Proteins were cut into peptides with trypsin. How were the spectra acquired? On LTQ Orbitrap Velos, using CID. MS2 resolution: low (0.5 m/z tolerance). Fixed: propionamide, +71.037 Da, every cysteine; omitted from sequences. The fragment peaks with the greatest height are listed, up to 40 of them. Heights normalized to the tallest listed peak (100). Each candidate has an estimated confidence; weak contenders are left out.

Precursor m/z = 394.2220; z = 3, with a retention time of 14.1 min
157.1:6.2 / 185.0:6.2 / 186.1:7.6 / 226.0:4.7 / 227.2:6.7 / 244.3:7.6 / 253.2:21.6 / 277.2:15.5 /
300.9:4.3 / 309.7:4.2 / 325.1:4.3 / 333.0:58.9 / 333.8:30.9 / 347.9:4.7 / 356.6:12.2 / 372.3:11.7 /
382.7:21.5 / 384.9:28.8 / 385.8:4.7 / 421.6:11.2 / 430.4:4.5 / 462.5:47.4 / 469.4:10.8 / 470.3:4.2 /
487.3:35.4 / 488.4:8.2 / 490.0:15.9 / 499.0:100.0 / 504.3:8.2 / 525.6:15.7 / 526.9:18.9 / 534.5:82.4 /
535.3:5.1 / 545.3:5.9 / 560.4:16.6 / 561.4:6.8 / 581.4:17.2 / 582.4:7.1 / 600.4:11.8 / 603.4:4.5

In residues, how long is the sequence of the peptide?
10 residues.

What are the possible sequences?
LAHQMLDKPK
Confidence in the match: secure
Runners-up: none

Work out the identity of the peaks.
ion	m/z
y8 2+	499.0
y9 2+	534.5
y8 3+	333.0
y4	487.3
b5	581.4
y8-H2O 2+	490.0
y9-H2O 2+	525.6
y5	600.4
y3	372.3
b8 2+ or y4-H2O	469.4
y4 M+1	488.4
y2-NH3	227.2
b2	185.0
b6 2+	347.9
y7 2+	430.4
y5 2+	300.9

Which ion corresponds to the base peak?
m/z 499.0 = y8 2+; the last 8 residues (HQMLDKPK), charge 2+.

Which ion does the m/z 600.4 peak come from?
The signal at m/z 600.4 is annotated y5: the last 5 residues (LDKPK), charge 1+.